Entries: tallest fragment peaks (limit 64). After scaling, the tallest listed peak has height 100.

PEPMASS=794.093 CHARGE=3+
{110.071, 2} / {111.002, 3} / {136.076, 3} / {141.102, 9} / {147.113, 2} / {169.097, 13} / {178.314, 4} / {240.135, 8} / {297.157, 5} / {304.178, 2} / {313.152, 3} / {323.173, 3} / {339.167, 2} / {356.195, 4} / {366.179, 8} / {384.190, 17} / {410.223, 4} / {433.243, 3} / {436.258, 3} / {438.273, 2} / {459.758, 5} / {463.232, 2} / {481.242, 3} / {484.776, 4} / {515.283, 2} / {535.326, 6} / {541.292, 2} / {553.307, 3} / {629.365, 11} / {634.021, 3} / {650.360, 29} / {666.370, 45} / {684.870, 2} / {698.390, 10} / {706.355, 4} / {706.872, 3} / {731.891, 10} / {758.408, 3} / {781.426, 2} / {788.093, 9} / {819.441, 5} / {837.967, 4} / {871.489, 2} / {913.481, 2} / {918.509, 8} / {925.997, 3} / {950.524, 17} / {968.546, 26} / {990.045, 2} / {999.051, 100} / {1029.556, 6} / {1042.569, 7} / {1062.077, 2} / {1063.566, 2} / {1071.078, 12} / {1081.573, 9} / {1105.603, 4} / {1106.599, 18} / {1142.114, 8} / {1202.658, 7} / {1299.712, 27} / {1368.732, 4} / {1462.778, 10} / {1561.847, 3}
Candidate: PAAGSPPQLVYPPHPLEPVTGQK (99%)
Formula: C110H170N28O31 | Bond coverage: 18 of 22 | From protein: BY PROTMAP: gi|472581643|gb|EMS19371.1| zinc finger, PHD-type protein [Rhodosporidium toruloides NP11] (FGENESH: predicted gene_9.509, A0A0K3CKU7) | Residues: 827-849 | Organism: Rhodotorula toruloides | Order not shown by the fragments: P7-Q8, P18-V19, T20-Q22
Fragment annotation: 147.113 [y1]; 433.243 [y4]; 629.365 [y6]; 758.408 [y7]; 871.489 [y8]; 968.546 [y9]; 484.776 [y9²⁺]; 1105.603 [y10]; 553.307 [y10²⁺]; 1202.658 [y11]; 1299.712 [y12]; 650.360 [y12²⁺]; 1462.778 [y13]; 731.891 [y13²⁺]; 1561.847 [y14]; 781.426 [y14²⁺]; 837.967 [y15²⁺]; 950.524 [y17²⁺]; 999.051 [y18²⁺]; 1042.569 [y19²⁺]; 1071.078 [y20²⁺]; 1106.599 [y21²⁺]; 1142.114 [y22²⁺]; 169.097 [b2]; 240.135 [b3]; 297.157 [b4]; 384.190 [b5]; 481.242 [b6]; 706.355 [b8]; 819.441 [b9]; 918.509 [b10]; 1081.573 [b11]; 706.872 [b14²⁺]; 515.283 [y5-NH3]; 990.045 [y18-H2O²⁺]; 1062.077 [y20-H2O²⁺]; 366.179 [b5-H2O]; 463.232 [b6-H2O]; 1063.566 [b11-H2O]; 141.102 [a2]; 356.195 [a5]; 788.093 [parent-H2O³⁺]; 313.152 [internal-AGSP]; 323.173 [internal-PPQ]; 339.167 [internal-GSPP]; 436.258 [internal-PPQL]; 438.273 [internal-PQLV]; 535.326 [internal-PPQLV]; 698.390 [internal-PPQLVY]; 110.071 [Imm-H]; 136.076 [Imm-Y]

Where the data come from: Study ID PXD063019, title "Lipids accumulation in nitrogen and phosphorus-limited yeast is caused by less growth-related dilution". Species in the dataset: Yarrowia lipolytica and Rhodotorula toruloides. Conditions of this sample: strain: IFO0880; material: cells; method: label-free data-dependent acquisition, Orbitrap Fusion Lumos. Protein cleavage by trypsin. The data were collected using HCD fragmentation.